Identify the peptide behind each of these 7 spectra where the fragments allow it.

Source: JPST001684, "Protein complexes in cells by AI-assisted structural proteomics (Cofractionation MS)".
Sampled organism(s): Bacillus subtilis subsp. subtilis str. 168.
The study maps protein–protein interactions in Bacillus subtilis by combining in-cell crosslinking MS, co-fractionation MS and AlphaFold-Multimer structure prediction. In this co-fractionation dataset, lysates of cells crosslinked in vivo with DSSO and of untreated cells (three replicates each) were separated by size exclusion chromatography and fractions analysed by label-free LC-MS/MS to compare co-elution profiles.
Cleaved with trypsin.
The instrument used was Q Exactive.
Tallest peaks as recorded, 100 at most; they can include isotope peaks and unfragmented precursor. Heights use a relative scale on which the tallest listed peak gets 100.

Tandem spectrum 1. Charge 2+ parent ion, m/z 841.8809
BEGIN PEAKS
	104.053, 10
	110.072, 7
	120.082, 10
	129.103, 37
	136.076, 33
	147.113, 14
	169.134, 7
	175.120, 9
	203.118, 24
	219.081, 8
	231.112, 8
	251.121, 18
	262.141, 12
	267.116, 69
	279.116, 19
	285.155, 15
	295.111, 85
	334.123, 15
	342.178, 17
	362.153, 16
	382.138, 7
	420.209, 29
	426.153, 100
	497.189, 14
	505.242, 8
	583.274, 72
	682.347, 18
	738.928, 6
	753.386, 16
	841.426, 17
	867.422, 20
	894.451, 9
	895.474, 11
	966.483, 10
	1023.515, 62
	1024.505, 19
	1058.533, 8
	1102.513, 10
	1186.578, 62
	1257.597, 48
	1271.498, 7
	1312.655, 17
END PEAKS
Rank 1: M(ox)FMAYGVNAVYGTDK
ID confidence: moderate, 65%
Other candidates: MFM(ox)AYGVNAVYGTDK (very weak, 30%)
The site of the modification is ambiguous.
Peaks accounted for for the first candidate: 426.153 b3, 295.111 b2, 583.274 y5, 267.116 a2, 1023.515 y10, 1186.578 y11, 129.103 y1-18, 136.076 immonium Y, 420.209 y4, 867.422 y8, 279.116 internal FM, 251.121 internal FM-28, 682.347 y6, 342.178 internal GVNA, 362.153 b3-64, 753.386 y7, 285.155 internal VNA, 497.189 b4, 147.113 y1, 262.141 y2, 120.082 immonium F, 104.053 immonium M, 966.483 y9, 231.112 b2-64

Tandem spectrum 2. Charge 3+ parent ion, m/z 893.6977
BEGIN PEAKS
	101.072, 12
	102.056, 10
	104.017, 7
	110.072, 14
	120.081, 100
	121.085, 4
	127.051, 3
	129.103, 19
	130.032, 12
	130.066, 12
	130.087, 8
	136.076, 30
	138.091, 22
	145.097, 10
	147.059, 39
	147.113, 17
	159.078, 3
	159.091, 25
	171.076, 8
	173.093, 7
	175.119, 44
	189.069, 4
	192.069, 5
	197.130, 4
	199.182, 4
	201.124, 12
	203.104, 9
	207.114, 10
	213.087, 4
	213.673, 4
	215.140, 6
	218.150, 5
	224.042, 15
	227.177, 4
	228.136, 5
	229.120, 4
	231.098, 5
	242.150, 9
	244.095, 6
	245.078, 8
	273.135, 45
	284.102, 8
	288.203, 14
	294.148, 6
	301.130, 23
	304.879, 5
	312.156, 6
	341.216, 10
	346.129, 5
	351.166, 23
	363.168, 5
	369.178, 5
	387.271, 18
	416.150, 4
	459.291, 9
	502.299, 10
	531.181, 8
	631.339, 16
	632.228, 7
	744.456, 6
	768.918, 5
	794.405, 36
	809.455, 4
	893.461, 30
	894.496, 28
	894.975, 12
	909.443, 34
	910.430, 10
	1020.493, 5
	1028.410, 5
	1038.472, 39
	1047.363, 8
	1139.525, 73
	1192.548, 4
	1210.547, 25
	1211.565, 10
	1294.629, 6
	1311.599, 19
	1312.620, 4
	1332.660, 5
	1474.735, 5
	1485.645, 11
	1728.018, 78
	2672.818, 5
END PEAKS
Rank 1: NWDDTDENGFC[+71.0371]TATEDYEDVIR
ID confidence: strong, 90%
Peaks accounted for: 120.081 immonium F, 1139.525 y9, 273.135 a2, 175.119 y1, 1038.472 y8, 794.405 y6, 909.443 y7, 136.076 immonium Y, 1210.547 y10, 159.091 immonium W, 301.130 b2, 1311.599 y11, 387.271 y3, 631.339 y5, 288.203 y2, 1485.645 y12, 502.299 y4, 145.097 internal TA-28, 102.056 immonium E, 203.104 internal TE-28, 1047.363 b9, 284.102 b2-17, 245.078 internal DE, 531.181 b4, 173.093 internal TA, 632.228 b5, 231.098 internal TE, 121.085 immonium F M+1, 1192.548 y10-18, 416.150 b3, 213.087 internal TE-18

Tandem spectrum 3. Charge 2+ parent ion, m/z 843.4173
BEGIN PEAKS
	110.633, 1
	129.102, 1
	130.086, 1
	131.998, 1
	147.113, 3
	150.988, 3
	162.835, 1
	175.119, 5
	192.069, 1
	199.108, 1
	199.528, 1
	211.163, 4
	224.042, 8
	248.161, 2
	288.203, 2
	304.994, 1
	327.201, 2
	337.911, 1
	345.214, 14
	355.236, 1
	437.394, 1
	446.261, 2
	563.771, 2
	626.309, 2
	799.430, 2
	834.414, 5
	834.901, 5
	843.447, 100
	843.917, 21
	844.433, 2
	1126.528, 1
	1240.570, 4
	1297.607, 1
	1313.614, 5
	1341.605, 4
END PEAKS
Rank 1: RASQTSYFNANTPTK
ID confidence: strong, 90%
Peaks accounted for: 345.214 y3, 834.414 precursor-18(2+), 834.901 precursor-17(2+), 1240.570 b11, 147.113 y1, 446.261 y4, 327.201 y3-18, 248.161 y2, 563.771 b10(2+), 199.108 internal TP, 1126.528 b10, 130.086 y1-17, 129.102 y1-18

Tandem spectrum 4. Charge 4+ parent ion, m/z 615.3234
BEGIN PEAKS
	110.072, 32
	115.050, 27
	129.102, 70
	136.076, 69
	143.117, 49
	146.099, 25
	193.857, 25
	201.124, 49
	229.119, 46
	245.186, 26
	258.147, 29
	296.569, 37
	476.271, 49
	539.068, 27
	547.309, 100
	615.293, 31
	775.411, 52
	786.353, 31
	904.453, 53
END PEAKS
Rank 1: DKLDAEHVAYSLLVEEVASIEK
ID confidence: weak, 60%
Peaks accounted for: 547.309 y5, 129.102 y1-18, 136.076 immonium Y, 904.453 y8, 775.411 y7, 201.124 internal SL, 476.271 y4, 229.119 internal LD, 110.072 immonium H, 258.147 y2-18

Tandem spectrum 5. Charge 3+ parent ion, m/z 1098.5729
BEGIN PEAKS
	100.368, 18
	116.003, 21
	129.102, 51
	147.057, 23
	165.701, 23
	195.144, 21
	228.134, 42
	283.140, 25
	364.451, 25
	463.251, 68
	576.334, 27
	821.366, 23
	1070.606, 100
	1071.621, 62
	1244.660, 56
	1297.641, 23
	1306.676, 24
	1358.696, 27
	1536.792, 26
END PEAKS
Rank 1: [-17.0265]-QVTDKVTEEGNLVQLANLNC[+71.0371]PGQIVISGTAK
ID confidence: weak, 60%
Peaks accounted for: 1070.606 y11, 463.251 y5, 1244.660 y12, 129.102 y1-18, 228.134 internal NL, 576.334 y6, 1358.696 y13, 283.140 internal PGQ, 1297.641 b12

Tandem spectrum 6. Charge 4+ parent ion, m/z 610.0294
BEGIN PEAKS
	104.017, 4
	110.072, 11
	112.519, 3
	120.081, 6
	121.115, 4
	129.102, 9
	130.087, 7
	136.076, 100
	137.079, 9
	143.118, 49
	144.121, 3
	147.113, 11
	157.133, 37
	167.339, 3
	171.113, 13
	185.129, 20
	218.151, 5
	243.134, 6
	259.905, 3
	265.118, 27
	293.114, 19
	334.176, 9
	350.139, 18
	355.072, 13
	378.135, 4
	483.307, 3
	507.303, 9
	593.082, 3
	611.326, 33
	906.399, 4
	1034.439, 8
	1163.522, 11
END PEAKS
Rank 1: AVYEGIYEPDHPEADEDGFRK
ID confidence: strong, 90%
Peaks accounted for: 136.076 immonium Y, 143.118 a2, 265.118 internal YE-28, 293.114 internal YE, 171.113 b2, 110.072 immonium H, 147.113 y1, 1163.522 y10, 334.176 b3, 507.303 y4, 137.079 immonium Y M+1, 129.102 y1-18, 130.087 y1-17, 120.081 immonium F, 144.121 a2 M+1

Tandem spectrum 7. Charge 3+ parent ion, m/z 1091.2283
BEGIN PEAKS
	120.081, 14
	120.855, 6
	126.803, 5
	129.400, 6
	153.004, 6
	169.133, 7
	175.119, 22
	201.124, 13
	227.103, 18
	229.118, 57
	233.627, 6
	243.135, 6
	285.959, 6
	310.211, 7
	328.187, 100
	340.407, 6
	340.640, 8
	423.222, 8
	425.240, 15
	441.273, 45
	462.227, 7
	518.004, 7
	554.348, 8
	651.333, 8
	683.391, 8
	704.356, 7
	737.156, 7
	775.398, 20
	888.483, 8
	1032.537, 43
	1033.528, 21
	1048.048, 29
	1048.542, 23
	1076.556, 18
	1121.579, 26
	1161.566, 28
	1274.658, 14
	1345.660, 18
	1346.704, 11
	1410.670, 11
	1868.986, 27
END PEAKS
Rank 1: DLVILESMEFPEPVIDVAIEP(ox)KSKADQDK
ID confidence: strong, 90%
Peaks accounted for: 328.187 b3, 229.118 b2, 441.273 b4, 1032.537 y9, 1048.048 y19(2+), 1161.566 y10, 1868.986 y17, 1121.579 y20(2+), 1048.542 y19(2+) M+1, 227.103 internal PE, 425.240 internal PVID, 120.081 immonium F, 1274.658 b11, 201.124 a2, 651.333 internal PEPVID, 423.222 internal PEPV, 683.391 b6, 554.348 b5, 704.356 y6, 310.211 internal PVI, 243.135 internal LE